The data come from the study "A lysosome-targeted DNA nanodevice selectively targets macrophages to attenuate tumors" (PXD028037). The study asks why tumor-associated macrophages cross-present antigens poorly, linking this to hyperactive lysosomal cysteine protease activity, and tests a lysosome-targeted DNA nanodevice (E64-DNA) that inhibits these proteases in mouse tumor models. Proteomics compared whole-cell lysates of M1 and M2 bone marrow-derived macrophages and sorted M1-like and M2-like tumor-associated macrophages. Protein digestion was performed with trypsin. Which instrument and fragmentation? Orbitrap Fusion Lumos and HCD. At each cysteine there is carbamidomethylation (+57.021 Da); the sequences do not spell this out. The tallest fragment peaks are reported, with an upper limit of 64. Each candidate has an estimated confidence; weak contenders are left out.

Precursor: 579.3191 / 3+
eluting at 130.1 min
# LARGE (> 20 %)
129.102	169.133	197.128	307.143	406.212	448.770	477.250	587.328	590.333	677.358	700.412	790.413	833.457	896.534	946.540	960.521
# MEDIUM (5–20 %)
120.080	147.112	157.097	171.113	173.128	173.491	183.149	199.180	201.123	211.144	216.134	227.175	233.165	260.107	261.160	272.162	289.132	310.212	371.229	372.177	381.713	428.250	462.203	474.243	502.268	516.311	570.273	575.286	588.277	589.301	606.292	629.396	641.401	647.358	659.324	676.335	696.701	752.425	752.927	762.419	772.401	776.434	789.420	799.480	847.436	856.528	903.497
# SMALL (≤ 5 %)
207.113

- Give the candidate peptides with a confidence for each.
  SKFGAN[Deamidated]AILGVSLAVCK
Confidence: highly likely

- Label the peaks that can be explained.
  {"147.112": "y1", "307.143": "y2", "406.212": "y3", "477.250": "y4", "590.333": "y5", "677.358": "y6", "776.434": "y7", "833.457": "y8", "946.540": "y9", "216.134": "b2", "606.292": "b6", "790.413": "b8", "903.497": "b9", "960.521": "b10", "129.102": "y1-H2O", "289.132": "y2-H2O", "474.243": "b5-NH3", "588.277": "b6-H2O", "659.324": "b7-H2O", "772.401": "b8-H2O", "762.419": "a8", "157.097": "int. GV", "171.113": "int. LG", "173.128": "int. SL-CO", "199.180": "int. IL-CO", "201.123": "int. SL", "227.175": "int. IL", "260.107": "int. VC", "272.162": "int. SLA", "371.229": "int. VSLA", "120.080": "Imm-F"}

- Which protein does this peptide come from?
  Gamma-enolase (Eno2, P17183), residues 104 to 120 (not unique: other genes encoding it, 3).

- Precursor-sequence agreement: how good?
  The computed m/z is 579.3186; the error is therefore +0.9 ppm.

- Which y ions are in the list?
  y1, y2, y3, y4, y5, y6, y7, y8 and y9.

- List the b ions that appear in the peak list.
  b2, b6, b8, b9 and b10.